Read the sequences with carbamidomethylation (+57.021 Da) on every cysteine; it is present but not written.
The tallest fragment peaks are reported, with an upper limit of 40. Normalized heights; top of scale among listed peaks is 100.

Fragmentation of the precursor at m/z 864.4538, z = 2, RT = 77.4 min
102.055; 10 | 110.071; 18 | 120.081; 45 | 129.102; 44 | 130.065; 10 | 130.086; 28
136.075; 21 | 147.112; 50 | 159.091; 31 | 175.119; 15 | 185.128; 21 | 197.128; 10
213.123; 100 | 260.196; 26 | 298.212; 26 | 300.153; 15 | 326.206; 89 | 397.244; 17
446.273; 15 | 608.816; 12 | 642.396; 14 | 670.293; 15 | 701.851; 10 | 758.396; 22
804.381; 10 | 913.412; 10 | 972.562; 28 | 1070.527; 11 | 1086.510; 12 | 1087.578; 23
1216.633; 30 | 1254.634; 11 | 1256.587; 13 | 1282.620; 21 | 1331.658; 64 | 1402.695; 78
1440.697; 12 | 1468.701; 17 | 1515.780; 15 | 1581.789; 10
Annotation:
- 147.112: y1 +K
- 260.196: y2 +L
- 446.273: y3 +W
- 642.396: y5 +PV
- 972.562: y8 +SSR
- 1087.578: y9 +D
- 1216.633: y10 +E
- 608.816: y10^2+
- 1331.658: y11 +D
- 1402.695: y12 +A
- 701.851: y12^2+
- 1515.780: y13 +L
- 758.396: y13^2+
- 213.123: b2 +(ac)-GI
- 326.206: b3 +L
- 397.244: b4 +A
- 1086.510: b10
- 1282.620: b12 +PV
- 1468.701: b13 +W
- 1581.789: b14 +L
- 129.102: y1-H2O
- 130.086: y1-NH3
- 185.128: a2
- 298.212: a3
- 1254.634: a12
- 197.128: internal-PV
- 300.153: internal-LAD
- 102.055: immonium E
- 159.091: immonium W
Possible peptides:
1. (ac)-GILADEDSSRPVWLK [0.99]
PTMs: acetylation on the N-terminus
Molecular formula: C77H122N20O25
Monoisotopic mass: 1726.8890 Da
Mass error: +2.3 ppm
Explained intensity: 83%
Backbone bonds with an ion: 10 of 14
Protein match: Fatty acid synthase (FASN, P49327)
Residues: 1430-1444
Species: Homo sapiens
Measured neutral mass: 1726.893 Da
Order taken from the database: G1-I2, S8-R10, P11-V12

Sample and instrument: Sample: Homo sapiens. Recorded for this sample: material: liver tissue; method: LC-MS/MS, Q Exactive HF. The proteins had been digested by trypsin. Frag. method: HCD.